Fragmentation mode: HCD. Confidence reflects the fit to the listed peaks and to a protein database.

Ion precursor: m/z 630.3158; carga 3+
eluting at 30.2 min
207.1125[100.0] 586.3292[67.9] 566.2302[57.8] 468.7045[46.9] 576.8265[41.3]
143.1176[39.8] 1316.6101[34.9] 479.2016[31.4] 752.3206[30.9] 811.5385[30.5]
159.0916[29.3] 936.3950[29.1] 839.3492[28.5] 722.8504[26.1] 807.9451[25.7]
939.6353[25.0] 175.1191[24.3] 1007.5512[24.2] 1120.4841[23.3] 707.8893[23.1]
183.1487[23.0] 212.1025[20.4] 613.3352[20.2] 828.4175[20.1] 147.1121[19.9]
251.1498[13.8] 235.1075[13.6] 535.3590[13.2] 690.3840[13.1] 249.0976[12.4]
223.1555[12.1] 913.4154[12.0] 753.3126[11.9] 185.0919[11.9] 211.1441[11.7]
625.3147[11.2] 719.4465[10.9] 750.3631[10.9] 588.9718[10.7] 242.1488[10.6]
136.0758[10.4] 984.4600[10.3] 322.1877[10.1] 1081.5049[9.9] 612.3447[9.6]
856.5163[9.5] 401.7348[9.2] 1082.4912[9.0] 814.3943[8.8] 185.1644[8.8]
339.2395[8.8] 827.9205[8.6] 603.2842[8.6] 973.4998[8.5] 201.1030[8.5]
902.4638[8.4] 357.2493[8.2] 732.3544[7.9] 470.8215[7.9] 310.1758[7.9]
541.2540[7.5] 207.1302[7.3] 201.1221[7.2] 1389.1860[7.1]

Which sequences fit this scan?
SFPIKPVPSPSWSGSC[+57.0215]R - 99%

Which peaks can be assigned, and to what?
- 159.0916: Imm-W
- 175.1191: y(1)
- 207.1125: a(2)
- 235.1075: b(2)
- 339.2395: PIK internal
- 468.7045: y(8)++
- 479.2016: y(4)
- 535.3590: PIKPV internal
- 566.2302: y(5)
- 722.8504: y(13)++
- 752.3206: y(6)
- 827.9205: y(15)++
- 839.3492: y(7)
- 936.3950: y(8)
- 1120.4841: y(10)
- 1316.6101: y(12)

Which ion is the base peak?
The identity of the m/z 207.1125 peak is a(2): the first 2 residues (SF), charge 1+, minus CO.